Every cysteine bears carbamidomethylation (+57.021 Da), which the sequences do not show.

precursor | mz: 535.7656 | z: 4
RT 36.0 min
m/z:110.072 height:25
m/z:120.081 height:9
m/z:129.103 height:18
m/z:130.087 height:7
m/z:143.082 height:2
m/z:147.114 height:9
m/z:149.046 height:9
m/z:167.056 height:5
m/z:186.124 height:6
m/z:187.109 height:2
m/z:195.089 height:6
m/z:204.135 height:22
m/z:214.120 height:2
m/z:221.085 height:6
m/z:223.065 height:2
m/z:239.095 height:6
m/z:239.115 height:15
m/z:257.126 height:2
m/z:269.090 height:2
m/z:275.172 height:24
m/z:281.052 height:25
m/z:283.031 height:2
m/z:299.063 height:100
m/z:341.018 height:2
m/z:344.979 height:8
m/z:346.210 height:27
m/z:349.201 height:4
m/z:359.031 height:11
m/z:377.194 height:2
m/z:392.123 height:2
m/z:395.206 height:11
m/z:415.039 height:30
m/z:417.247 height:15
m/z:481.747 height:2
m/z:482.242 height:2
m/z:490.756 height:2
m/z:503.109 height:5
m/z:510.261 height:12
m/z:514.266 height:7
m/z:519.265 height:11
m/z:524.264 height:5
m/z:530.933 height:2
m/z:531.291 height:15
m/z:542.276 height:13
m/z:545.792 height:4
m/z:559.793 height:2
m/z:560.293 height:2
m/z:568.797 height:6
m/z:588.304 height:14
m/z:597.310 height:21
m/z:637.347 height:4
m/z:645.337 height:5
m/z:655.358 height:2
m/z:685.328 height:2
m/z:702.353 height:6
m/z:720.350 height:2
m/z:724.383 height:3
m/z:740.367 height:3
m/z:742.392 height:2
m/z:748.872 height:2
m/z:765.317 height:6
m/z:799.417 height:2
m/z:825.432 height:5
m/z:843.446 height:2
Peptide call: HTGVFLSTHGVGMNGNNAAAGK (confidence 0.99)
Formula: C90H142N30O29S
Theoretical neutral mass: 2139.0280 Da
Mass error: +2.5 ppm
Intensity explained: 59%
Bond coverage: 18 of 21
Source protein: AN1-type zinc finger protein 4 (ZFAND4, Q86XD8)
Location: 619-640
Neutral mass: 2139.033 Da
Peak identities:
m/z:110.072 height:25 ion:immonium H
m/z:120.081 height:9 ion:immonium F
m/z:129.103 height:18 ion:y1-H2O
m/z:130.087 height:7 ion:y1-NH3
m/z:143.082 height:2 ion:int. AA
m/z:147.114 height:9 ion:y1
m/z:149.046 height:9 ion:n/a
m/z:167.056 height:5 ion:n/a
m/z:186.124 height:6 ion:y2-H2O
m/z:187.109 height:2 ion:y2-NH3
m/z:195.089 height:6 ion:int. HG
m/z:204.135 height:22 ion:y2
m/z:214.120 height:2 ion:int. GVG
m/z:221.085 height:6 ion:n/a
m/z:223.065 height:2 ion:n/a
m/z:239.095 height:6 ion:n/a
m/z:239.115 height:15 ion:b2
m/z:257.126 height:2 ion:int. NAA
m/z:269.090 height:2 ion:n/a
m/z:275.172 height:24 ion:y3
m/z:281.052 height:25 ion:n/a
m/z:283.031 height:2 ion:n/a
m/z:299.063 height:100 ion:n/a
m/z:341.018 height:2 ion:n/a
m/z:344.979 height:8 ion:n/a
m/z:346.210 height:27 ion:y4
m/z:349.201 height:4 ion:n/a
m/z:359.031 height:11 ion:n/a
m/z:377.194 height:2 ion:b4-H2O
m/z:392.123 height:2 ion:n/a
m/z:395.206 height:11 ion:b4
m/z:415.039 height:30 ion:n/a
m/z:417.247 height:15 ion:y5
m/z:481.747 height:2 ion:b9-H2O(2+)
m/z:482.242 height:2 ion:n/a
m/z:490.756 height:2 ion:b9(2+)
m/z:503.109 height:5 ion:n/a
m/z:510.261 height:12 ion:b10-H2O(2+)
m/z:514.266 height:7 ion:y6-NH3
m/z:519.265 height:11 ion:b10(2+)
m/z:524.264 height:5 ion:b5-H2O
m/z:530.933 height:2 ion:n/a
m/z:531.291 height:15 ion:y6
m/z:542.276 height:13 ion:b5
m/z:545.792 height:4 ion:n/a
m/z:559.793 height:2 ion:b11-H2O(2+)
m/z:560.293 height:2 ion:b11-H2O(2+) isotope
m/z:568.797 height:6 ion:b11(2+)
m/z:588.304 height:14 ion:b12-H2O(2+)
m/z:597.310 height:21 ion:b12(2+)
m/z:637.347 height:4 ion:b6-H2O
m/z:645.337 height:5 ion:y7
m/z:655.358 height:2 ion:b6
m/z:685.328 height:2 ion:y8-NH3
m/z:702.353 height:6 ion:y8
m/z:720.350 height:2 ion:n/a
m/z:724.383 height:3 ion:b7-H2O
m/z:740.367 height:3 ion:n/a
m/z:742.392 height:2 ion:b7
m/z:748.872 height:2 ion:n/a
m/z:765.317 height:6 ion:n/a
m/z:799.417 height:2 ion:n/a
m/z:825.432 height:5 ion:b8-H2O
m/z:843.446 height:2 ion:b8

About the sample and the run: The sample was prepared from Homo sapiens. Precursors were fragmented using HCD.